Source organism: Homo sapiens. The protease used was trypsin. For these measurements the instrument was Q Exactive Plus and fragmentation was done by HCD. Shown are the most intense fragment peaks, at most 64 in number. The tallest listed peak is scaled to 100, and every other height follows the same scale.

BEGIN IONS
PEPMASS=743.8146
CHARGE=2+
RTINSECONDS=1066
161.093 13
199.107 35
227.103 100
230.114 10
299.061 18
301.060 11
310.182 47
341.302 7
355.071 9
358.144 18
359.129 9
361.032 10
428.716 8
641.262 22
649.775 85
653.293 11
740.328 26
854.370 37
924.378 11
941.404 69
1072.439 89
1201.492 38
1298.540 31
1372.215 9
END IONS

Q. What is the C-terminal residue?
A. The residue is arginine (R).

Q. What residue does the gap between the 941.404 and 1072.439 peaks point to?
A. The two peaks differ by 131.035; this matches methionine (M), residue mass 131.040.

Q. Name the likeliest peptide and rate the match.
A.
1. TSPEMSNSNNDER[Label:13C(6)]	0.99

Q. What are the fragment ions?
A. a2 = 161.09, int. PE-CO = 199.11, int. PE = 227.10, y2 = 310.18, int. PEM = 358.14, y11-NH3 2+ = 641.26, y11 2+ = 649.78, y5 = 653.29, y6 = 740.33, y7 = 854.37, y8-NH3 = 924.38, y8 = 941.40, y9 = 1072.44, y10 = 1201.49, y11 = 1298.54